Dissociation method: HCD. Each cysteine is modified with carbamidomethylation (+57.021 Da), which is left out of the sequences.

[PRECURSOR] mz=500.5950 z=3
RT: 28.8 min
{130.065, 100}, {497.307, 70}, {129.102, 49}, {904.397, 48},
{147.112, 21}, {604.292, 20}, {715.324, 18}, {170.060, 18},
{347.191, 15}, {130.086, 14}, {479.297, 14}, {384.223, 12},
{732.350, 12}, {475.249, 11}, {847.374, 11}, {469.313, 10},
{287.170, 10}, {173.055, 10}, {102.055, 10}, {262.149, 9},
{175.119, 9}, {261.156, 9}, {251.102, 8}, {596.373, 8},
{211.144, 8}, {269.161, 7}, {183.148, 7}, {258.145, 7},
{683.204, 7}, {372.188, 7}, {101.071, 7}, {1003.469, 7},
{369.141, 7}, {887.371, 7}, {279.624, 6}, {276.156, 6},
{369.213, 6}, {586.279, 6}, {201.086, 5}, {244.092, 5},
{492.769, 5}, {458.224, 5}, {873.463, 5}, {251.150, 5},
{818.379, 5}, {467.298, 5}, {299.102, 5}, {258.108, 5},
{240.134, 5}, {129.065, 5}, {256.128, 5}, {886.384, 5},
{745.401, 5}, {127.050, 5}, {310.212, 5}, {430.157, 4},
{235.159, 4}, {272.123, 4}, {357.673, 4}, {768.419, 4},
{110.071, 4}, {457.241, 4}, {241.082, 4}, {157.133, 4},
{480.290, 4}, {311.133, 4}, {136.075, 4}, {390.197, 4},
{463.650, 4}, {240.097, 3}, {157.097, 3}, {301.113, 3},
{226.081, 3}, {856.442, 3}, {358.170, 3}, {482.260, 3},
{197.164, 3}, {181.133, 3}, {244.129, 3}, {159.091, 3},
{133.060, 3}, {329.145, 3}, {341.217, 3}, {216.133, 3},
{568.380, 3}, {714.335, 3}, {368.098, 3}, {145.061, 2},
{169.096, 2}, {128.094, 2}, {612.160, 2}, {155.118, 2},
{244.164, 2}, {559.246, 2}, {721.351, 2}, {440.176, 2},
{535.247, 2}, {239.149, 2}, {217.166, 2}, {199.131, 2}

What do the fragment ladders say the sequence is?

The neutral mass calculated from the precursor m/z 500.5950 and charge 3+ is 1498.763 Da.

Reading the y ions from the C-terminus, with water plus a proton (19.018) as the start:
y1 147.112: +128.094 = K
y2 276.156: +129.044 = E
y3 347.191: +71.035 = A
y4 475.249: +128.058 = Q
y5 604.292: +129.043 = E
y6 732.350: +128.058 = Q
y7 847.374: +115.024 = D
y8 904.397: +57.023 = G
y9 1003.469: +99.072 = V
Beyond the last y ion, up to the whole peptide (MH+): 496.30 = a gap, left open

Beginning at a proton (1.007), read the b ions from the N-terminus:
b2 216.133: +215.126 = a gap, perhaps K + S
b3 287.170: +71.037 = A
b4 384.223: +97.053 = P
b5 497.307: +113.084 = L/I
b6 596.373: +99.066 = V
b8 768.419: +172.046 = a gap, perhaps D + G

Result: (215.126 Da)APLVGDQEQAEK, incomplete where a mass is shown. Any L could be I.

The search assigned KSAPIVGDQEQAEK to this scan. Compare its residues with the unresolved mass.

- KS: calculated 215.127, observed 215.126
Whole peptide: calculated 1498.763 Da, measured 1498.763.

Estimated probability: 0.99
Explained peaks: 101.071 is Q immonium; 102.055 is E immonium; 129.102 is y1-18; 130.086 is y1-17; 145.061 is GD-28 internal; 147.112 is y1; 157.097 is VG internal; 169.096 is AP internal; 173.055 is GD internal; 183.148 is PI-28 internal; 201.086 is AE internal; 211.144 is PI internal; 216.133 is b2; 240.097 is QE-18 internal; 244.092 is DQ internal; 256.128 is SAP internal; 258.108 is QE internal; 258.145 is y2-18; 269.161 is b3-18; 272.123 is VGD internal; 276.156 is y2; 287.170 is b3; 301.113 is GDQ internal; 310.212 is PIV internal; 311.133 is EQA-18 internal; 329.145 is EQA internal; 347.191 is y3; 357.673 is y6-18^2; 369.213 is SAPI internal; 384.223 is b4; 430.157 is GDQE internal; 457.241 is y4-18; 458.224 is y4-17; 469.313 is a5; 475.249 is y4; 479.297 is b5-18; 482.260 is PIVGD internal; 497.307 is b5; 568.380 is a6; 586.279 is y5-18; 596.373 is b6; 604.292 is y5; 714.335 is y6-18; 715.324 is y6-17; 732.350 is y6; 768.419 is b8; 847.374 is y7; 886.384 is y8-18; 887.371 is y8-17; 904.397 is y8; 1003.469 is y9